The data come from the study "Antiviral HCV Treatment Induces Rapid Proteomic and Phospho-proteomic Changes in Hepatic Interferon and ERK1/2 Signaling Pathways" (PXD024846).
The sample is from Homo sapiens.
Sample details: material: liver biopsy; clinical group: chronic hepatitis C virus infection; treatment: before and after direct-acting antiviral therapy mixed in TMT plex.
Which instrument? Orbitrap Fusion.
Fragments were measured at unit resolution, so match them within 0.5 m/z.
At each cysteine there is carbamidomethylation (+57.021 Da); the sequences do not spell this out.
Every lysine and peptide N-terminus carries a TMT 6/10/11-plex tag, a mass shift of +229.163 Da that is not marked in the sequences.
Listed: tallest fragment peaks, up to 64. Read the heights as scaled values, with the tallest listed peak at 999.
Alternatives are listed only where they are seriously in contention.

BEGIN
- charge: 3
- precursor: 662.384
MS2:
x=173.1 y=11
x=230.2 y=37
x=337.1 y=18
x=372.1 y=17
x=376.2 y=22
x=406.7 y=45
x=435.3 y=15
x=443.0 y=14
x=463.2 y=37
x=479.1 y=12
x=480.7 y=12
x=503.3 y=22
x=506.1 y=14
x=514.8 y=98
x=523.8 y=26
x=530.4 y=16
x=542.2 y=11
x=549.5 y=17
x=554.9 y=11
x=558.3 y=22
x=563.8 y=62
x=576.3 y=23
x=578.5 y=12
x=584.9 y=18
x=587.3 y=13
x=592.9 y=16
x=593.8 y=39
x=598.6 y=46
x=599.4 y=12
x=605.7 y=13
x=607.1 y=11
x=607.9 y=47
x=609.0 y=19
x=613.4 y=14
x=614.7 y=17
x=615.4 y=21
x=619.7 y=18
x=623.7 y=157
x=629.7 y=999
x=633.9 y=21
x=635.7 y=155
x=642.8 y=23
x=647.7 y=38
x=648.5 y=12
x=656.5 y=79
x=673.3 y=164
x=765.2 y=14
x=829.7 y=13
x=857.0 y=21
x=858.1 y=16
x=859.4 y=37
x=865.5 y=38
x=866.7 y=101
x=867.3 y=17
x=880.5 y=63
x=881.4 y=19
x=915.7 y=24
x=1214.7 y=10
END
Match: RKS[+79.9663]TDSVPISK (probable); or RKST[+79.9663]DSVPISK (unlikely)
PTMs: phosphorylation on S3; Formula: C75[13C]12H153N19[15N]3O27P; Intensity explained: 53%; Backbone bonds with an ion: 5 of 10; From protein: Transforming acidic coiled-coil-containing protein 2 (TACC2, O95359); Residues: 2070-2080; Protein's organism: Homo sapiens; Measured neutral mass: 1984.130 Da
Fragment assignments, taking the likeliest candidate:
- y_1 +K, 376.2
- y_2 +S, 463.2
- y_3 +I, 576.3
- y_4 +P, 673.3
- y_6 +SV, 859.4
- b_5^2, 563.8
- b_3-H3PO4^2, 406.7
- b_5-H3PO4^2, 514.8
- b_7-H3PO4^2, 607.9
- p-H3PO4^3, 629.7